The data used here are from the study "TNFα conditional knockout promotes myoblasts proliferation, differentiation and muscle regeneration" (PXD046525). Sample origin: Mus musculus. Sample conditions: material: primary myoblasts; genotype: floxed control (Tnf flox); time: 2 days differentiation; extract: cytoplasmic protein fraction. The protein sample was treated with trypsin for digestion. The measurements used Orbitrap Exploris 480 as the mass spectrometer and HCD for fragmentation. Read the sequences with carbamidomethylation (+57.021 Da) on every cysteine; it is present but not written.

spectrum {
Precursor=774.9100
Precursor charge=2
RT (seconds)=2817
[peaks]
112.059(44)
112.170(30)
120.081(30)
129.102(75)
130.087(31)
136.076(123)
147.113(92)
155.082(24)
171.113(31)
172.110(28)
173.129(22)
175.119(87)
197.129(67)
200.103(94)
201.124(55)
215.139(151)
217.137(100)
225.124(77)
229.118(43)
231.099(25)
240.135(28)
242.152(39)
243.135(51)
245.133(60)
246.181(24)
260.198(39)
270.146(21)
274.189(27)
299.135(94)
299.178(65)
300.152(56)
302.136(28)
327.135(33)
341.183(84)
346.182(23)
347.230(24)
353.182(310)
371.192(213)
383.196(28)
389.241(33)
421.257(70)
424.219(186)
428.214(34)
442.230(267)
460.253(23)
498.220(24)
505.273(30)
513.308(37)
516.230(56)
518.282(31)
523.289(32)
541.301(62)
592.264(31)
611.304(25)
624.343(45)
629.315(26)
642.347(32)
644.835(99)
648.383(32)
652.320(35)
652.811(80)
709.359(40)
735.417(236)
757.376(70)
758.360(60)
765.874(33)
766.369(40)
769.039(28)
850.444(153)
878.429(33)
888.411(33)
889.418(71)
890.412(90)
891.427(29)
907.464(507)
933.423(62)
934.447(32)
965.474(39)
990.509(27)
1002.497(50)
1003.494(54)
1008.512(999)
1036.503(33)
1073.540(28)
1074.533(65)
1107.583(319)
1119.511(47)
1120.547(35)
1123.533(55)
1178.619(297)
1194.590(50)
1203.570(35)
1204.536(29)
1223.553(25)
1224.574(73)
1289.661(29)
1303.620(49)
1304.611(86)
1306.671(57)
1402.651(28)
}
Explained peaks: 175.119 -> y1 | 274.189 -> y2 | 421.257 -> y3 | 648.383 -> y5 | 735.417 -> y6 | 850.444 -> y7 | 907.464 -> y8 | 1008.512 -> y9 | 1107.583 -> y10 | 1178.619 -> y11 | 1306.671 -> y12 | 243.135 -> b2 | 371.192 -> b3 | 442.230 -> b4 | 541.301 -> b5 | 642.347 -> b6 | 990.509 -> y9-H2O | 1289.661 -> y12-NH3 | 644.835 -> y12-H2O^2 | 225.124 -> b2-H2O | 353.182 -> b3-H2O | 424.219 -> b4-H2O | 523.289 -> b5-H2O | 624.343 -> b6-H2O | 215.139 -> a2 | 513.308 -> a5 | 171.113 -> int AV | 172.110 -> int QA-CO | 173.129 -> int VT-CO | 200.103 -> int QA | 201.124 -> int VT | 242.152 -> int IQ | 120.081 -> immonium F
Suggested sequence: EIQAVTGN[Deamidated]SQVFVR
P(correct): 90%
Modifications: deamidation on N8 | Calculated monoisotopic mass: 1547.7944 Da | Intensity explained: 60% | Protein's organism: Mus musculus